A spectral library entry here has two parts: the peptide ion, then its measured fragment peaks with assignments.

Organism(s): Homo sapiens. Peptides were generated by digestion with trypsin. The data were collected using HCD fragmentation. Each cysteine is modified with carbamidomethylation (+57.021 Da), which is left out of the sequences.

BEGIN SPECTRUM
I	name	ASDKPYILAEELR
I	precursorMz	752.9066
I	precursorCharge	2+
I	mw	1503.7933
# Ion m/z|Abundance|Ion
110.072|2|
113.071|2|
120.081|2|
122.618|4|
122.630|1|
122.730|2|
129.103|71|
130.087|1|
131.082|2|a2
136.076|3|imm. Y
141.066|2|b2-H2O
147.113|3|
159.077|3|b2
161.075|2|
169.062|1|
175.119|6|y1
184.109|1|
186.088|2|
189.069|2|
198.125|1|
209.092|2|
226.119|23|
233.129|2|int(PY-CO)
244.130|28|int(DK)
256.093|5|b3-H2O
260.197|2|
261.124|5|int(PY)
274.104|3|b3
286.104|2|
288.203|10|y2
295.142|1|
300.132|1|
313.152|6|int(SDK-H2O)
318.113|2|
323.136|2|
331.162|6|int(SDK)
341.146|2|
374.209|4|int(PYI)
384.189|6|b4-H2O
402.200|6|b4
417.247|3|y3
459.296|1|
487.292|1|int(PYIL)
499.249|3|b5
531.292|1|
546.290|3|y4
552.310|3|y9++
558.331|1|int(PYILA)
607.852|1|
616.357|8|y10++
617.329|9|y5
631.381|1|
662.315|2|b6
673.869|3|y11++
717.389|1|y12++
717.891|2|y12++ isotope
730.411|16|y6
735.393|1|
743.448|1|
743.903|5|parent-H2O++
744.403|6|parent-H2O++ isotope
747.403|1|a7
775.403|3|b7
837.481|1|
838.474|2|
843.495|10|y7
888.486|1|b8
951.565|1|
959.508|2|
960.517|2|
1006.559|9|y8
1037.579|1|
1038.590|2|
1073.558|1|
1074.576|3|
1086.591|2|y9-NH3
1103.611|100|y9
1217.597|1|b11
END SPECTRUM
Estimated probability: 0.99

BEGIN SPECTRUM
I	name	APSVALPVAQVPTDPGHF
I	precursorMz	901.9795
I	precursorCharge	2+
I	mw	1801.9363
# Ion m/z|Abundance|Ion
110.072|14|imm. H
120.081|12|imm. F
129.103|18|
130.087|4|
136.076|6|
141.102|10|a2
147.113|9|
167.081|5|int(PS-H2O)
169.098|10|b2
169.134|5|int(PV-CO)
171.113|6|int(VA)
175.120|23|
183.149|5|
185.092|7|int(PS)
197.129|6|int(PV)
200.103|8|int(AQ)
201.124|10|
202.119|5|
210.025|7|
228.134|5|a3
229.118|5|
238.119|11|b3-H2O
256.130|13|b3
256.166|6|
258.145|7|int(SVA)
266.150|19|int(PSV-H2O)
284.162|13|int(PSV)
292.139|7|int(PGH)
302.023|7|
303.143|9|y2
306.160|6|
309.194|4|
327.203|10|a4
337.188|12|b4-H2O
339.203|5|
344.145|7|
355.196|28|b4
396.228|9|int(PVAQ)
398.240|7|a5
408.225|12|b5-H2O
423.264|7|
424.256|5|
426.119|5|
426.235|29|b5
450.271|11|
457.220|57|y4
468.280|18|int(PSVAL)
492.241|12|
493.313|5|
494.297|7|
495.292|20|int(PVAQV)
509.309|7|
511.324|31|a6
521.309|22|b6-H2O
525.133|5|
539.320|31|b6
554.283|8|
605.228|6|
608.374|6|
632.818|7|y12++
650.351|5|
667.364|7|
677.320|33|
679.416|8|
770.348|67|y7
771.362|14|
805.379|33|
806.373|12|
808.419|41|
832.466|8|
845.483|5|
849.466|8|
869.421|16|y8
870.412|5|
873.404|9|
879.438|7|
883.441|5|
884.363|5|
916.521|6|b10-H2O
918.463|53|
980.470|8|
987.548|6|
996.511|6|
997.462|5|y9
1017.530|23|
1068.515|14|y10
1099.544|9|
1102.584|7|
1111.553|6|
1164.594|17|
1167.569|5|y11
1182.582|7|
1218.616|5|
1246.621|5|y12-H2O
1247.621|8|y12-NH3
1264.633|100|y12
1312.636|5|
1377.727|11|y13
1448.759|9|y14
1449.739|5|
END SPECTRUM
Estimated probability: 0.99

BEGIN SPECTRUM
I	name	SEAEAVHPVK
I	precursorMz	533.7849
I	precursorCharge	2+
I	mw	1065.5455
# Ion m/z|Abundance|Ion
101.072|5|
102.056|5|imm. E
110.072|14|imm. H
112.088|2|
115.087|3|
120.081|4|
126.056|7|
127.087|2|
129.066|10|
129.103|11|y1-H2O
130.087|7|y1-NH3
131.082|10|
136.076|21|
141.066|4|
146.093|3|
147.113|15|y1
149.027|3|
152.071|4|
153.066|3|
154.050|10|
155.082|3|
156.077|2|
158.093|3|
159.077|6|
166.054|90|
169.134|2|
171.077|20|
173.093|7|
175.119|18|
183.113|3|
189.087|57|a2
191.082|5|
193.097|2|
197.130|3|
199.071|3|b2-H2O
201.087|11|
201.124|2|
204.459|3|
211.109|2|
217.064|3|
217.082|50|b2
221.093|3|
226.119|2|
229.129|2|
234.145|5|
235.075|17|
235.118|4|
242.115|3|
244.166|3|
246.182|3|y2
253.086|100|
254.152|3|
255.145|6|
258.146|2|
263.071|4|
270.157|5|
271.178|3|
272.124|4|int(AEA)
272.174|7|
282.144|11|
288.120|12|b3
292.129|3|
306.112|28|
308.173|4|int(AVH)
324.122|37|
327.192|3|
341.182|5|
343.242|23|
351.167|11|
359.181|4|
369.178|13|
381.220|3|y7-H2O++
406.210|3|
418.251|2|
425.742|7|y8++
437.216|4|int(EAVH)
452.217|8|
457.227|3|
458.237|9|
462.287|7|y4-H2O
470.182|3|
480.303|9|
481.252|4|
488.197|3|b5
508.253|12|
515.289|2|
516.205|13|
516.289|4|
573.269|3|
579.363|7|y5
630.285|19|
650.399|20|y6
685.308|3|
701.323|17|
704.380|3|
724.334|3|b7
761.430|4|y7-H2O
779.443|16|y7
850.479|39|y8
880.439|2|
END SPECTRUM
Estimated probability: 0.90